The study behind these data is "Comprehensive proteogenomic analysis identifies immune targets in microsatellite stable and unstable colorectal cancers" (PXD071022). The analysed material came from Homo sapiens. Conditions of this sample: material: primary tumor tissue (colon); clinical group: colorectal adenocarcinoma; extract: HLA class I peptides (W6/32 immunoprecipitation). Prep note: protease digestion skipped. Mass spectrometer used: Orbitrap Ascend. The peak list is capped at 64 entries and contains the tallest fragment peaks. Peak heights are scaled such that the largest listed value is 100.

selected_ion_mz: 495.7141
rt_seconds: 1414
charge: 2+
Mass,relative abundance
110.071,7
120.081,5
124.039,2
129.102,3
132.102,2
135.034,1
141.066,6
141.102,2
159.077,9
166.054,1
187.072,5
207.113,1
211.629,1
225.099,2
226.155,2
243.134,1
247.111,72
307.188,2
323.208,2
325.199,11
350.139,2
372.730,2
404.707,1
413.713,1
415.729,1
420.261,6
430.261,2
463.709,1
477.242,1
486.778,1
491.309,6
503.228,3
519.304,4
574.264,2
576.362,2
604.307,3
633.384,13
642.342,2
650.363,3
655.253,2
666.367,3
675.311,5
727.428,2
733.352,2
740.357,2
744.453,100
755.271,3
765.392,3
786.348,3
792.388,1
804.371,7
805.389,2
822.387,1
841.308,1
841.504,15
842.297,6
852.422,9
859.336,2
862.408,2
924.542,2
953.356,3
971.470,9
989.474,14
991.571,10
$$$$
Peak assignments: 110.071 Imm-H, 132.102 y1, 159.077 a2, 187.072 b2, 503.228 y4, 574.264 y5, 675.311 y6, 740.357 y7-CH4SO, 786.348 y7-H2O, 804.371 y7, 841.308 b8-H2O, 859.336 b8
Top candidate: GEETAHM[+15.9949]SL
Conf.: highly likely, 90%
Competing matches: nothing close
Modified residues: oxidation on M7; Formula: C39H63N11O17S; Calculated monoisotopic mass: 989.4124 Da; Precursor error: +1.2 ppm; Share of listed intensity explained: 12%; Bond coverage: 5 of 8; Protein: Replication factor C subunit 1 (RFC1, P35251); Residues: 859-867; Observed mass: 989.414 Da
Another precursor seems to contribute: APRPPPKPM (2+, m/z 495.78): 247.111 y2, 325.199 b3, 519.304 b5, 666.367 y6, 744.453 b7, 841.504 b8